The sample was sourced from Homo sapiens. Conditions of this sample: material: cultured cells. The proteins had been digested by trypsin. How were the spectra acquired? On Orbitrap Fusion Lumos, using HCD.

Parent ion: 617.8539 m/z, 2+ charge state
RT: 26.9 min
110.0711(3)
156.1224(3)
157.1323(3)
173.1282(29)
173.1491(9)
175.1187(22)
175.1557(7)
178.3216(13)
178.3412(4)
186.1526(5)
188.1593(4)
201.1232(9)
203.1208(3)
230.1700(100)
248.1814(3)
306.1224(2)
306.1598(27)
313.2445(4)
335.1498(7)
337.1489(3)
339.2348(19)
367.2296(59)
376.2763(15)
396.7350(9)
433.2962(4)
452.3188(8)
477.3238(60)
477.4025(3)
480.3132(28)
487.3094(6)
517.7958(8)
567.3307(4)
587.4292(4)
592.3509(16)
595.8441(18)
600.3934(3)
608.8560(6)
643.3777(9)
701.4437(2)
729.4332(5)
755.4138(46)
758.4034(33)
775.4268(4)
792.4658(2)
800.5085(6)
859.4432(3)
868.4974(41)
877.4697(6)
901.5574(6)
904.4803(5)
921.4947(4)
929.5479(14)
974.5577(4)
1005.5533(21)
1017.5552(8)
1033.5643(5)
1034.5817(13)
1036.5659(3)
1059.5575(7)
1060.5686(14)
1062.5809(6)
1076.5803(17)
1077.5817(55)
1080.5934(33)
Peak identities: 175.1187 y1 +R | 306.1598 y2 +M | 792.4658 y4 +K[TMT6plex]E | 396.7350 y4²⁺ | 921.4947 y5 +E | 1034.5817 y6 +L | 517.7958 y6²⁺ | 567.3307 y7²⁺ +V | 201.1232 b2 +TV | 800.5085 b5 +LEK[TMT6plex] | 929.5479 b6 +E | 775.4268 y4-NH3 | 904.4803 y5-NH3 | 1017.5552 y6-NH3 | 173.1282 a2 | 901.5574 a6 | 608.8560 p-H2O²⁺ | 230.1700 cleaved tag
Rank 1: TVLEK[TMT6plex]EMR (prob. 0.99)
Molecular formula: C50[13C]4H96N13[15N]O16S
Matched intensity: 31%
Bonds covered: 7 of 7
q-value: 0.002
Taxon: Homo sapiens